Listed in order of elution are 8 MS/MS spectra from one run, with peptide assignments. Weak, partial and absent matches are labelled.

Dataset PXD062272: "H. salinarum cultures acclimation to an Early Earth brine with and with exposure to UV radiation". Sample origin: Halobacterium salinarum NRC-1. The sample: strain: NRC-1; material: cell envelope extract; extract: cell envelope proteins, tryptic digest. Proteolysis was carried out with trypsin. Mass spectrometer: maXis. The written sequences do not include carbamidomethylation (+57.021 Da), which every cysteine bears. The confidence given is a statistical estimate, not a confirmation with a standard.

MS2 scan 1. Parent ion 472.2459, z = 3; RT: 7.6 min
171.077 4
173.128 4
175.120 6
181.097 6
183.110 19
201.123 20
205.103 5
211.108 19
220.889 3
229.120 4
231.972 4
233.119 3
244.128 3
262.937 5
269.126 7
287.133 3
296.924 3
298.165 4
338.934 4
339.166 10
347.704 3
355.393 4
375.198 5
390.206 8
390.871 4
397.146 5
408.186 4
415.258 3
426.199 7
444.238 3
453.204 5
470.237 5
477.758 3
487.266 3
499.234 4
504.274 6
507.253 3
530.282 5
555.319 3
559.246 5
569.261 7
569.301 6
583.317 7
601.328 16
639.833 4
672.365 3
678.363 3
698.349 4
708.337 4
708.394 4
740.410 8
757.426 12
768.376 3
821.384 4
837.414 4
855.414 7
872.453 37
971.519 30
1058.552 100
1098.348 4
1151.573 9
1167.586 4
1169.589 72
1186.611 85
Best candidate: EVQSVDRPTVER
Chance of being right: 99%
Precursor mass error: -3.8 ppm
Matched intensity: 66%
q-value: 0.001
Protein: Uncharacterized protein (VNG_2509H, A0A510N9C4)
Position in protein: 108-119
Fragment matches:
mz,ion
175.120,y1
504.274,y4
601.328,y5
757.426,y6
872.453,y7
971.519,y8
1058.552,y9
1186.611,y10
229.120,b2
287.133,y2-NH3
244.128,y4-NH3^2
583.317,y5-H2O
1169.589,y10-NH3
211.108,b2-H2O
339.166,b3-H2O
426.199,b4-H2O
201.123,a2

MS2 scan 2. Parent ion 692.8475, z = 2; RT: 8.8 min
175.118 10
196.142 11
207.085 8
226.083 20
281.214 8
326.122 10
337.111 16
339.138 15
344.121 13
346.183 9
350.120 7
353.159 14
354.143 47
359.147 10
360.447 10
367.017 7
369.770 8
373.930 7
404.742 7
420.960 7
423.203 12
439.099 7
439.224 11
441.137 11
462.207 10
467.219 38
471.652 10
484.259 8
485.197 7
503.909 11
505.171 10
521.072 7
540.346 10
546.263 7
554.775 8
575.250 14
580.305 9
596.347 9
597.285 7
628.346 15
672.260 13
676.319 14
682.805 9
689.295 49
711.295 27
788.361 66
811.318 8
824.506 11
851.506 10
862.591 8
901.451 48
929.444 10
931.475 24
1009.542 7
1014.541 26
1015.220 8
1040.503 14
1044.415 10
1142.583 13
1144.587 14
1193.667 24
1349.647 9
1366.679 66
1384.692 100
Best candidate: QNQLLVNNDNGR
Chance of being right: 99%
Precursor mass error: -3.6 ppm
Matched intensity: 47%
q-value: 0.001
Protein: ABC-type transport system periplasmic substrate-binding protein (Probable substrateglycerol-3-phosphate) (ugpB, Q9HHQ8)
Position in protein: 226-237
Fragment matches:
mz,ion
175.118,y1
346.183,y3
575.250,y5
689.295,y6
788.361,y7
901.451,y8
1014.541,y9
1142.583,y10
484.259,b4
672.260,y6-NH3
226.083,b2-NH3
353.159,b3-H2O
354.143,b3-NH3
467.219,b4-NH3
580.305,b5-NH3
1384.692,prec
344.121,int. NND

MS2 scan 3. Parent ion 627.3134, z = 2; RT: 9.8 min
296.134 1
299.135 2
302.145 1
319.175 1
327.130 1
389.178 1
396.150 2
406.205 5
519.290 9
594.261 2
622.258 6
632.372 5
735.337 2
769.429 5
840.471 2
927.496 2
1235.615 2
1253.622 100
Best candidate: [Gln->pyro-Glu]-QGSASAHILSSGR
Chance of being right: 99%
Precursor mass error: -3.0 ppm
Matched intensity: 99%
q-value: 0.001
Protein: Cell surface glycoprotein (csg, P0DME1)
Position in protein: 610-622
Fragment matches:
mz,ion
319.175,y3
406.205,y4
519.290,y5
632.372,y6
769.429,y7
840.471,y8
927.496,y9
327.130,b4
622.258,b7
735.337,b8
302.145,y3-NH3
389.178,y4-NH3
396.150,b5-H2O
299.135,a4
594.261,a7
1253.622,prec
296.134,int. SAH

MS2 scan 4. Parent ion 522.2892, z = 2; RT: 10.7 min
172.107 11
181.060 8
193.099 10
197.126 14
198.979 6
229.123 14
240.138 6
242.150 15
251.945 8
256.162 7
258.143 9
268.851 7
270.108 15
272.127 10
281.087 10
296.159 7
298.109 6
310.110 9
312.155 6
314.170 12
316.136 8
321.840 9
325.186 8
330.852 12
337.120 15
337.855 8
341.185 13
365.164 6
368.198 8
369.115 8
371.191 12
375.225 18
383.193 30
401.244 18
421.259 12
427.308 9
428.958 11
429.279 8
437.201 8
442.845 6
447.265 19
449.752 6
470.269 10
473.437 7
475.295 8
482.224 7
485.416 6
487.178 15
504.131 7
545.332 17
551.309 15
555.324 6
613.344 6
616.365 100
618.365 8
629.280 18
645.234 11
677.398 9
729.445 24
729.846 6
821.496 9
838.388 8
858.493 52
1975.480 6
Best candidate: ANEIAAVVEK
Chance of being right: 99%
Precursor mass error: -1.9 ppm
Matched intensity: 33%
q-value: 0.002
Protein: Sensory rhodopsin I transducer (htr1, P0DMI3)
Position in protein: 378-387
Fragment matches:
mz,ion
375.225,y3
545.332,y5
616.365,y6
729.445,y7
858.493,y8
258.143,y2-H2O
298.109,b3-NH3
482.224,b5-NH3
242.150,int. AAV
296.159,int. EIA-H2O
314.170,int. EIA

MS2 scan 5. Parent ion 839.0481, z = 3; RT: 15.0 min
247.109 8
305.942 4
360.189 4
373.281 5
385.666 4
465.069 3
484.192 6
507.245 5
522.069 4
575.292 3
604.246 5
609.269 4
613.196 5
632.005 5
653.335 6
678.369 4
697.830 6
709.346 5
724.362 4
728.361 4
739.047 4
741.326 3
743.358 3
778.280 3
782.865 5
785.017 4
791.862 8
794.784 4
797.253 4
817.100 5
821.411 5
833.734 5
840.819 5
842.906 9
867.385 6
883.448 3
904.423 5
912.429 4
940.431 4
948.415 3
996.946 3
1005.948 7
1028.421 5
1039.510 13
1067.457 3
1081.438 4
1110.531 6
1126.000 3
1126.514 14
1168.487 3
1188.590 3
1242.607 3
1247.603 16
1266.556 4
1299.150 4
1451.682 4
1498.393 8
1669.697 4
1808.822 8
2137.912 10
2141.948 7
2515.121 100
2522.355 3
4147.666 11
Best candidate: YTIENSPEGNYHAVTIDSSDFR
Chance of being right: 90%
Precursor mass error: -3.0 ppm
Matched intensity: 41%
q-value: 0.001
Protein: Cell surface glycoprotein (csg, P0DME1)
Position in protein: 279-300
Fragment matches:
mz,ion
940.431,y8
1039.510,y9
1110.531,y10
1247.603,y11
904.423,y16^2
2137.912,y19
1126.000,y20^2
507.245,b4
782.865,y14-NH3^2
247.109,b2-H2O
360.189,b3-H2O
2515.121,prec

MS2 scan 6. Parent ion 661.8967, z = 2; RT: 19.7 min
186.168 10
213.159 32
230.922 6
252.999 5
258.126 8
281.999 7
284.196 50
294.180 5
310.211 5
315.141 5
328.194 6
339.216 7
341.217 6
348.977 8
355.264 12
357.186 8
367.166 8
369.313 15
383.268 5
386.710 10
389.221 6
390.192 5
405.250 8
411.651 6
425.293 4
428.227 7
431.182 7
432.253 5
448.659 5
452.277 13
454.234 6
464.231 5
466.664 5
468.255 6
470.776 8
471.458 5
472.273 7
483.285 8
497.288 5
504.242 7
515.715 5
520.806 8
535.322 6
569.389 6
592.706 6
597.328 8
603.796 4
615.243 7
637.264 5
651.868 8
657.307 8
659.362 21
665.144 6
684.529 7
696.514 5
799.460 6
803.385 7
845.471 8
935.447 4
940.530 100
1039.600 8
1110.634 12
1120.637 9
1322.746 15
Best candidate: LVAVPALGWAAVR
Chance of being right: 90%
Precursor mass error: -6.2 ppm
Matched intensity: 40%
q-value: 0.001
Protein: Prepilin/prearchaellin peptidase (pibD, A0A510NA43)
Position in protein: 12-24
Fragment matches:
mz,ion
659.362,y6
940.530,y9
470.776,y9^2
1039.600,y10
1110.634,y11
213.159,b2
284.196,b3
383.268,b4
328.194,y3-NH3
428.227,int. ALGW

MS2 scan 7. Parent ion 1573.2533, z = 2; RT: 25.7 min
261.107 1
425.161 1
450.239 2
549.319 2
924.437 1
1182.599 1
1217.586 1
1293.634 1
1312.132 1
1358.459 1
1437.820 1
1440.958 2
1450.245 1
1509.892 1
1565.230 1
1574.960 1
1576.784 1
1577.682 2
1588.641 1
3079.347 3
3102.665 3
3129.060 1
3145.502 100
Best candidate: YFSTITTQPDSPIDSLSDLADETVVFGAR
Chance of being right: 60%
Fragment matches:
mz,ion
450.239,y4
549.319,y5
924.437,b8-H2O
3145.502,prec

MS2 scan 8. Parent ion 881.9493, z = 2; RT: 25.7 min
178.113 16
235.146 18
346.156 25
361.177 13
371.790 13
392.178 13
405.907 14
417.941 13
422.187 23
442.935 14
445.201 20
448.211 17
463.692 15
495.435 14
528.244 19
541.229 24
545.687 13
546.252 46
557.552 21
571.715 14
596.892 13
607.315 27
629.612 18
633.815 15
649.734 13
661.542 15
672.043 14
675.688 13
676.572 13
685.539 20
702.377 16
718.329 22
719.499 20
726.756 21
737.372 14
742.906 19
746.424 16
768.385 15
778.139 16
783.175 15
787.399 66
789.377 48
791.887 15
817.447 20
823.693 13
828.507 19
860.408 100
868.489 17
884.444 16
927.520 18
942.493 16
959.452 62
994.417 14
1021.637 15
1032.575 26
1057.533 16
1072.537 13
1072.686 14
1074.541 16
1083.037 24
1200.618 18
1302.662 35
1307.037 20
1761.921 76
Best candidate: QAYVTQLVAAELDADR
Chance of being right: 90%
Precursor mass error: -3.2 ppm
Matched intensity: 24%
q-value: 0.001
Protein: Transducer protein CosT (cosT, Q9HP84)
Position in protein: 114-129
Fragment matches:
mz,ion
361.177,y3
718.329,y6
789.377,y7
860.408,y8
1200.618,y11
445.201,b4-NH3
546.252,b5-NH3
787.399,b7-NH3